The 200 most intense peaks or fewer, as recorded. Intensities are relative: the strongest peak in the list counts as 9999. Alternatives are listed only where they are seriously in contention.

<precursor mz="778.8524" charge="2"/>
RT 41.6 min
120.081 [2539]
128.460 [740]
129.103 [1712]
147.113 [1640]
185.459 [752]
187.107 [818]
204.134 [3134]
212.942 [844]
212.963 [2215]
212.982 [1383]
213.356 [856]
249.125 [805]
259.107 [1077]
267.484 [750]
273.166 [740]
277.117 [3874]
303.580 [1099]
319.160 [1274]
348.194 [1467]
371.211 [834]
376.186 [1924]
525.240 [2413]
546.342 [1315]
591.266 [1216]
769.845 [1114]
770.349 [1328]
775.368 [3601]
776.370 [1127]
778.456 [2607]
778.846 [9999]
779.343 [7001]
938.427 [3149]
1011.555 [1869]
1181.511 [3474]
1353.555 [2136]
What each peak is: 147.113 [y1 +K], 204.134 [y2 +G], 319.160 [y3 +D], 775.368 [y7], 938.427 [y8 +Y], 1181.511 [y10 +DQ], 591.266 [y10²⁺], 277.117 [b2 +(fo)-TF], 376.186 [b3 +V], 1353.555 [b11], 129.103 [y1-H2O], 187.107 [y2-NH3], 525.240 [y9-NH3²⁺], 259.107 [b2-H2O], 249.125 [a2], 348.194 [a3], 769.845 [parent-H2O²⁺], 778.846 [parent²⁺], 120.081 [immonium F], 770.349 [parent-H2O²⁺ isotope], 776.370 [y7 isotope], 779.343 [parent²⁺ isotope]
Putative peptide: (fo)-TFVDQYGQRDDGK
Probability: 90%
Competing matches: none found
Chemical formula: C66H97N19O25
Calculated mass: 1555.6903 Da
Precursor mass error: -0.0 ppm
Share of listed intensity explained: 78%
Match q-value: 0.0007
Protein: Calbindin (CALB1, P04467)
Residues: 60-72
Observed mass: 1555.690 Da

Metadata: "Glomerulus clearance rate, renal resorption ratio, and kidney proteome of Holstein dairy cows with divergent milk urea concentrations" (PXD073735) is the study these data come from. Source species: Bos taurus. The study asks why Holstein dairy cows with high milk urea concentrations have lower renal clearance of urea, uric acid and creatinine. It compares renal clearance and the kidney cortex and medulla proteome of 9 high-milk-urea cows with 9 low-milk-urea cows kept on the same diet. Conditions of this sample: strain: German Holstein; material: kidney cortex and medulla; medium: total mixed ration, 15% crude protein. Peptides were produced with trypsin as the protease. Measured on Q Exactive HF.